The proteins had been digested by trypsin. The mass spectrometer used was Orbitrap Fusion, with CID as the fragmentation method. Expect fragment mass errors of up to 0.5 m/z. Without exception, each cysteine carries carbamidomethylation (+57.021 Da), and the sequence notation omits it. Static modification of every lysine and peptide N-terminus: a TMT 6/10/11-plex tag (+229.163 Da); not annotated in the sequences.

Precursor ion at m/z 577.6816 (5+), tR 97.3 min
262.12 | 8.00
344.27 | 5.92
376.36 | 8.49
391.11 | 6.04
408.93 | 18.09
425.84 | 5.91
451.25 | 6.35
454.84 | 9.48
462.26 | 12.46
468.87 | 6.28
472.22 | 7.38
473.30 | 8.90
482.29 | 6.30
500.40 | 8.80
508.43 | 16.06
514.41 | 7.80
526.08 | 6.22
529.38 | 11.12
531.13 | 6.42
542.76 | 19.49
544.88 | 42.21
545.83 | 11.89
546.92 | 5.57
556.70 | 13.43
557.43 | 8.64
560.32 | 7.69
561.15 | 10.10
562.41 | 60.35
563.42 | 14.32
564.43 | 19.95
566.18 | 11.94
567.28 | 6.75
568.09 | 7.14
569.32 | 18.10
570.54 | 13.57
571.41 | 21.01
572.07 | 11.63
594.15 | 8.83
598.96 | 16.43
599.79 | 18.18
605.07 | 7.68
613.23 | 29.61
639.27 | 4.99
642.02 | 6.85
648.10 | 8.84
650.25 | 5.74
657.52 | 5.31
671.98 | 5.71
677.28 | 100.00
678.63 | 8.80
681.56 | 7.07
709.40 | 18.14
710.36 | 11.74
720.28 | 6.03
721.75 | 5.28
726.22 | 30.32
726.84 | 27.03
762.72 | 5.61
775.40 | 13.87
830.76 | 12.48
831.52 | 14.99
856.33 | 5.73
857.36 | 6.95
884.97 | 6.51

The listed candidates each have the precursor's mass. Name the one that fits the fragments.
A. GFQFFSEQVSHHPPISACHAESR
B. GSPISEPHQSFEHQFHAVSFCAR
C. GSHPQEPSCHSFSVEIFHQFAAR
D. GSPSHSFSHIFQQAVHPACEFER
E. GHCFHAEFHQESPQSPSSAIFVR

A: GFQFFSEQVSHHPPISACHAESR.

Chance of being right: 99%
Ions assigned: 262.12 y2; 391.11 y3; 454.84 y12^3; 462.26 y4; 500.40 y13^3; 529.38 y14^3; 562.41 b3; 563.42 b3 isotope; 564.43 y10^2; 613.23 y11^2 or b14-18^3; 648.10 y17^3; 677.28 y18^3; 709.40 b4; 726.22 y19^3; 775.40 y20^3